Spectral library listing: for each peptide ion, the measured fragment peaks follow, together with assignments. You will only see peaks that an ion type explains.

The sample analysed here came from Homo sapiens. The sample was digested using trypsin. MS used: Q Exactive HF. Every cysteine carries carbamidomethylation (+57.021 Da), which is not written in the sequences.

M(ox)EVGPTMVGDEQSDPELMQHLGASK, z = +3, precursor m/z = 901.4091
213.087	9 "b2-CH4SO"
227.102	22 "internal-PE"
234.144	23 "y2"
238.117	11 "internal-GPT-H2O"
249.091	36 "a2"
256.129	8 "internal-GPT"
259.073	33 "b2-H2O"
277.086	98 "b2"
312.154	29 "b3-CH4SO"
362.201	30 "y4"
376.154	86 "b3"
433.171	9 "b4"
475.287	18 "y5"
486.237	7 "internal-PTMVG"
605.814	33 "y11^2"
612.347	33 "y6"
740.406	18 "y7"
871.450	33 "y8"
984.540	14 "y9"
1164.029	11 "y22^2"
1210.625	100 "y11"
1325.634	12 "y12"
1412.662	20 "y13"
1841.869	6 "y17"
Est. probability: 99%

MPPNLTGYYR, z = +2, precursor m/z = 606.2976
104.053	38 "Imm-M"
136.076	39 "Imm-Y"
175.119	14 "y1"
187.145	4 "internal-LT-CO"
201.105	19 "a2"
212.103	28 "internal-PN"
215.139	3 "internal-LT"
492.251	17 "y8^2"
540.779	60 "y9^2"
558.270	5 "y4"
659.311	22 "y5"
772.395	9 "y6"
886.439	19 "y7"
983.494	100 "y8"
1080.555	6 "y9"
Est. probability: 99%